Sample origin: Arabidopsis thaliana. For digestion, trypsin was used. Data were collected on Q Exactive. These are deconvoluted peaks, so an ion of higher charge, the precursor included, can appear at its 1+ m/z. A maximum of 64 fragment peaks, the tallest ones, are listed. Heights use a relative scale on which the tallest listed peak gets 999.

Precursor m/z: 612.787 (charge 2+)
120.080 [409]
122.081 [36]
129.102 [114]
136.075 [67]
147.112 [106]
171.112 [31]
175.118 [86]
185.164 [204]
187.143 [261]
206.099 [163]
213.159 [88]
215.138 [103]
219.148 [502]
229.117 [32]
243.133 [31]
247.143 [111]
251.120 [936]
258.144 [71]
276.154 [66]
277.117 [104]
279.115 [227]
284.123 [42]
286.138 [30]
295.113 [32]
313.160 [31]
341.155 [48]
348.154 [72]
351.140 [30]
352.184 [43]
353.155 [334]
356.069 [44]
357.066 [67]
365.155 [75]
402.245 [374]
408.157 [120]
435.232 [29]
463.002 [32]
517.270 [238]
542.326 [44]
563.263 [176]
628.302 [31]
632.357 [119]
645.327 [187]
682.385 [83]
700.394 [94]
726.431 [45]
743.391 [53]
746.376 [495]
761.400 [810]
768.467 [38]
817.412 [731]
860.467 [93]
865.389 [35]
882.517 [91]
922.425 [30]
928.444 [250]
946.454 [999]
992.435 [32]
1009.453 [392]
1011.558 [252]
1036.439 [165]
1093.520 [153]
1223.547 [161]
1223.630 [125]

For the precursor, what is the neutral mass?
1223.559 Da, i.e. (m/z − 1.00728) × 2.

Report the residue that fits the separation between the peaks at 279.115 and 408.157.
For a gap of 129.042, the match is glutamate (E), with residue mass 129.043.

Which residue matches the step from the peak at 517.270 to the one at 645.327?
The gap equals 128.057 and corresponds to glutamine (Q), which has a residue mass of 128.059.

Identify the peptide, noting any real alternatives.
MFEATQDGLGR [0.99]

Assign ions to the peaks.
120.080: immonium F
171.112: internal GL
175.118: y1
251.120: a2
277.117: internal FE
279.115: b2
286.138: internal DGL
348.154: internal FEA
402.245: y4
408.157: b3
517.270: y5
628.302: y6-NH3
645.327: y6
746.376: y7
817.412: y8
928.444: y9-H2O
946.454: y9
1093.520: y10